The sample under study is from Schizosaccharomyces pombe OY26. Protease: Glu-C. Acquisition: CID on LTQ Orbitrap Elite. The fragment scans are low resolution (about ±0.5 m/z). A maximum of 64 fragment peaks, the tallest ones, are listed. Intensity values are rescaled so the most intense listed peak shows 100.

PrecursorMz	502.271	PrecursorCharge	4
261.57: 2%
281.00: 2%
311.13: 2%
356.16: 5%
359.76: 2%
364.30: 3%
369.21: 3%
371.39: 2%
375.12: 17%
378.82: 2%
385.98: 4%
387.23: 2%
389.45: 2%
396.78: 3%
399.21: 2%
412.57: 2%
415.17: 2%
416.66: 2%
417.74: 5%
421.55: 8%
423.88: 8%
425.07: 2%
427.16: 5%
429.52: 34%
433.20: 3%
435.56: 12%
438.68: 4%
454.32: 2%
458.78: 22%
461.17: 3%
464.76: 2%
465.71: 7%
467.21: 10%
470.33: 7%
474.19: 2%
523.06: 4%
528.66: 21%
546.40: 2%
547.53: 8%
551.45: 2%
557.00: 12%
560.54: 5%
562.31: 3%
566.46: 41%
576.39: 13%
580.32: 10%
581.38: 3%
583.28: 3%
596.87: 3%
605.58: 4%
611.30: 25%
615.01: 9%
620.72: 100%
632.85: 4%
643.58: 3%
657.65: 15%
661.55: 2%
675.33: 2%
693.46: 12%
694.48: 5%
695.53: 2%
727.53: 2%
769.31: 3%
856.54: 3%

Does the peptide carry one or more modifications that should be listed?
Nope.

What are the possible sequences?
  AGRGKSFKNFGYLRLYE - 99%

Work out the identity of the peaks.
y2+: 311.13
b5+: 470.33
b14+++: 528.66
y4-H2O+: 562.31
b15+++: 566.46
y4+: 580.32
y4+ M+1: 581.38
b16+++: 620.72
b12++: 657.65
y5+: 693.46
y5+ M+1: 694.48
y6+: 856.54